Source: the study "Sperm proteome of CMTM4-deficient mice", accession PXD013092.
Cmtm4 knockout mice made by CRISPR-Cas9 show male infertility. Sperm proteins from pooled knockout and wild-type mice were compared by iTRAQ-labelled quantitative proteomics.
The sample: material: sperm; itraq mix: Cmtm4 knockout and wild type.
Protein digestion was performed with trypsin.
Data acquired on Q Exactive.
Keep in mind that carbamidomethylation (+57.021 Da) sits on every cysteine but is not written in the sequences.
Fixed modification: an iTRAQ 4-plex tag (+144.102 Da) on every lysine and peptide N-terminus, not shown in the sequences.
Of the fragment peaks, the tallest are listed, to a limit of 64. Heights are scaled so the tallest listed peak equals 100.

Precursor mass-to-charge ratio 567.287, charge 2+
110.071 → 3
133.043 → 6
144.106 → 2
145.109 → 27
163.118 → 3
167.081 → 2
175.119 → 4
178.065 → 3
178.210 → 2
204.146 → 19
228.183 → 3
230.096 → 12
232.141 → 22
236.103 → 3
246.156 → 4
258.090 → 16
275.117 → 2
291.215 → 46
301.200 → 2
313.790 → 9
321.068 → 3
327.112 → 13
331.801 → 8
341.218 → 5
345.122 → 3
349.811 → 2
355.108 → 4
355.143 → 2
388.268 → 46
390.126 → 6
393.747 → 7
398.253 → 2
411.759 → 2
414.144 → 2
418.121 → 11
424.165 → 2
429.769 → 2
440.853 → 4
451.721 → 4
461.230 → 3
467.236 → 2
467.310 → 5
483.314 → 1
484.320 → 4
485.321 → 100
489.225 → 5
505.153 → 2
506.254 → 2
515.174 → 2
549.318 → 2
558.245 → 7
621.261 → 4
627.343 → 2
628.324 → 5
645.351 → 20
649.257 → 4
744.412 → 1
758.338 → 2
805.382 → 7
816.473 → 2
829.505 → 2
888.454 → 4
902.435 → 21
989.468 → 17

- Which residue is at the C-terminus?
  Lysine, K.

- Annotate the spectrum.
  immonium C(cam) (133.043), intact tag (145.109), a1 (204.146), internal-PC-CO (230.096), b1 (232.141), internal-PC (258.090), y1 (291.215), a2 (301.200), internal-CC (321.068), internal-CPP (355.143), y2 (388.268), internal-PCC (418.121), y6^2 (451.721), a3 (461.230), y3-H2O (467.310), y3 (485.321), b3 (489.225), internal-PCCP (515.174), a4 (621.261), y4-H2O (627.343), y4-NH3 (628.324), y4 (645.351), b4 (649.257), y5 (805.382), y6 (902.435)

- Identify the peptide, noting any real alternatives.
  SPCCPPK - 0.99

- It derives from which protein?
  Sperm mitochondrial-associated cysteine-rich protein (Smcp, P15265), residues 37 to 43.